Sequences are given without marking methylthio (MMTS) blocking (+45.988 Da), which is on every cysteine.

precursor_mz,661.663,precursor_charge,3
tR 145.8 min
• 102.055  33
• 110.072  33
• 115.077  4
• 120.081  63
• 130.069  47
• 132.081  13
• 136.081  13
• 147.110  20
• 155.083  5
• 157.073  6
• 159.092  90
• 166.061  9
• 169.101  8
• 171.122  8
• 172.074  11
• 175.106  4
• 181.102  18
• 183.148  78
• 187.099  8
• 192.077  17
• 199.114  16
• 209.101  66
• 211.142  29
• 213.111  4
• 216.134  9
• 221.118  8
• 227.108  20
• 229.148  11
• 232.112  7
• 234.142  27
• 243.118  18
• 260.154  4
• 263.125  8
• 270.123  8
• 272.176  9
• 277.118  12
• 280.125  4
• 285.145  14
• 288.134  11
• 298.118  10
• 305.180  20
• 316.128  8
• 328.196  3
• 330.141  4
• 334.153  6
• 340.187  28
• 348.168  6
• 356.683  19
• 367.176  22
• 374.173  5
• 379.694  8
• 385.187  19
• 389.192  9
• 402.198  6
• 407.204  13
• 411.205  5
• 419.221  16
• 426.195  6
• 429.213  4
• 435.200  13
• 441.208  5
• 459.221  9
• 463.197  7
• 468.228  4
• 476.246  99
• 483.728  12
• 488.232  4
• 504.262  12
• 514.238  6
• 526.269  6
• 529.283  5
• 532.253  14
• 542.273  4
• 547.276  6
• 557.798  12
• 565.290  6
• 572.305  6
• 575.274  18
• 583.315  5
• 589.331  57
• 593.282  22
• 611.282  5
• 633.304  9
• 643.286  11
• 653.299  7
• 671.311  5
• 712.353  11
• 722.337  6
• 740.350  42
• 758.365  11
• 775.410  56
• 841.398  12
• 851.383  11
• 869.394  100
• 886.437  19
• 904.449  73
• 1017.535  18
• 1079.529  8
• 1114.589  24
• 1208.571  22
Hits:
1. AHPTWFEPIEWLGNASK 99%
PTMs: none
Matched intensity: 76%
Order not shown by the fragments: A1-H2, P3-T4
Peaks accounted for: 869.394 = b7 | 476.246 = y5 | 159.092 = immonium W | 183.148 = int(PI-CO) | 904.449 = y8 | 209.101 = b2 | 120.081 = immonium F | 589.331 = y6 | 775.410 = y7 | 740.350 = b6 | 102.055 = immonium E | 110.072 = immonium H | 211.142 = int(PI) | 340.187 = int(EPI) | 234.142 = y2 | 1114.589 = y10 | 593.282 = b5 | 367.176 = int(PTW-H2O) | 1208.571 = b10 | 147.110 = y1 | 305.180 = y3 | 886.437 = y8-H2O | 385.187 = int(PTW) | 575.274 = b5-H2O | 1017.535 = y9 | 419.221 = y4 | 532.253 = int(PTWF) | 407.204 = b4 | 435.200 = b7++ | 841.398 = a7 | 557.798 = y10++ | 483.728 = b8++ | 277.118 = int(FE) | 851.383 = b7-H2O | 288.134 = int(TW) | 712.353 = a6 | 298.118 = int(EW-H2O) | 216.134 = y2-H2O | 459.221 = y5-NH3 | 389.192 = b4-H2O | 270.123 = int(TW-H2O) | 1079.529 = b9 | 316.128 = int(EW) | 379.694 = y7-NH3++ | 463.197 = int(WFE) | 426.195 = b7-H2O++ | 526.269 = int(PIEW) | 402.198 = y4-NH3 | 334.153 = int(WF) | 722.337 = b6-H2O | 572.305 = y6-NH3 | 565.290 = a5 | 411.205 = int(IEW-H2O) | 374.173 = int(FEP) | 330.141 = int(GNAS) | 429.213 = int(IEW)

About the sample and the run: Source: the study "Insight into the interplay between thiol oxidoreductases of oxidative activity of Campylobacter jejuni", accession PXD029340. Sample source (organism): Campylobacter jejuni subsp. jejuni 81116. Sample conditions: strain: 81116; genome: CP000814; material: cells; extract: periplasmic proteins (osmotic shock, TCA precipitation); medium: BHI with 5% fetal bovine serum; time: 16-18 h; setting: microaerobic, 37 °C. Protein digestion was performed with trypsin. Acquisition instrument: Q Exactive.